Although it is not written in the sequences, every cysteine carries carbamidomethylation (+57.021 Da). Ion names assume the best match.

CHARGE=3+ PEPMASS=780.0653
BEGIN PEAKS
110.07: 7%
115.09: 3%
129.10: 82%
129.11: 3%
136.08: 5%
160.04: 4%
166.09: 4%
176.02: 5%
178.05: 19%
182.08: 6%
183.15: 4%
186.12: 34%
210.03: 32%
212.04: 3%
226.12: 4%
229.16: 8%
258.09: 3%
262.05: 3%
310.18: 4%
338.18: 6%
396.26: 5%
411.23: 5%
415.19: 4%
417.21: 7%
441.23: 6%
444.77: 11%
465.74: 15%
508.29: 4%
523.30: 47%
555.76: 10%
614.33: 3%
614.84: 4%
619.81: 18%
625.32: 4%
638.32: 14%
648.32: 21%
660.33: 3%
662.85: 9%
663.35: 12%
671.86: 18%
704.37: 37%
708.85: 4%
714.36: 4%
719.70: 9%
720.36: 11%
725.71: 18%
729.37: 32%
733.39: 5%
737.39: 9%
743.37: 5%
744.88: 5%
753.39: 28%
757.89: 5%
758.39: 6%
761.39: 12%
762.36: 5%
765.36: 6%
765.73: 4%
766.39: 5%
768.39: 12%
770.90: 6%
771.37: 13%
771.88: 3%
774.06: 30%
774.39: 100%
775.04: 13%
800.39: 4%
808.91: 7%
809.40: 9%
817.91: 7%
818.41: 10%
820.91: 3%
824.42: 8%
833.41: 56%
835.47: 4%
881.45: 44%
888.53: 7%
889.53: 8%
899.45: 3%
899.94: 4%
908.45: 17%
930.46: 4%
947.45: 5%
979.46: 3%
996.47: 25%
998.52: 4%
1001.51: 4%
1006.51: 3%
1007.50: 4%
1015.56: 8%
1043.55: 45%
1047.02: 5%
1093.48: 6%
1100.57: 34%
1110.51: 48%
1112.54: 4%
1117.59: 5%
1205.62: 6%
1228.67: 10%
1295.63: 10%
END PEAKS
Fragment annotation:
y1: 182.08
y2: 338.18
y4: 523.30
y5: 638.32
y6: 737.39
y7: 824.42
y8: 881.45
y8^2: 441.23
y9: 996.47
y10: 1110.51
y10^2: 555.76
y11^2: 619.81
y12: 1295.63
y12^2: 648.32
y14^2: 753.39
y15^2: 817.91
b6: 704.37
b7: 833.41
b7^2: 417.21
b8: 930.46
b8^2: 465.74
b9: 1043.55
b10: 1100.57
b11: 1228.67
b11^2: 614.84
b12^2: 671.86
b13^2: 729.37
b14^2: 757.89
b17^2: 908.45
y6-NH3: 720.36
y9-NH3: 979.46
y10-NH3: 1093.48
y14-NH3^2: 744.88
y15-H2O^2: 808.91
y15-NH3^2: 809.40
b12-H2O^2: 662.85
b12-NH3^2: 663.35
b17-H2O^2: 899.45
b17-NH3^2: 899.94
a9: 1015.56
precursor-H2O^3: 774.06
precursor-NH3^3: 774.39
internal GK: 186.12
internal PLGK: 396.26
internal GKND: 415.19
imm. R: 129.11
imm. Y: 136.08
b14^2 M+1: 758.39
y15^2 M+1: 818.41
First choice: IGVRYDEPLGKNDGSVN[Deamidated]GKRY (0.99)
Calculated mass: 2337.1713 Da
Precursor error: +1.2 ppm
Bonds covered: 14 of 20
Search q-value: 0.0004

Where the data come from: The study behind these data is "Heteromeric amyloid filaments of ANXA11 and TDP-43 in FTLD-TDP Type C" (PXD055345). Sampled organism(s): Homo sapiens. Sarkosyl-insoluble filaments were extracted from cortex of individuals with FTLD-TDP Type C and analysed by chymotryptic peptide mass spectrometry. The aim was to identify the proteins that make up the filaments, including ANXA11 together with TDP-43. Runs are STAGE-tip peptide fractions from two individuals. Conditions of this sample: material: prefrontal cortex, sarkosyl-insoluble filament extract; clinical group: FTLD-TDP type C; extract: sarkosyl-insoluble, chymotrypsin digest; fraction: 3. Peptides were produced with chymotrypsin as the protease. Which instrument and fragmentation? Q Exactive Plus and HCD.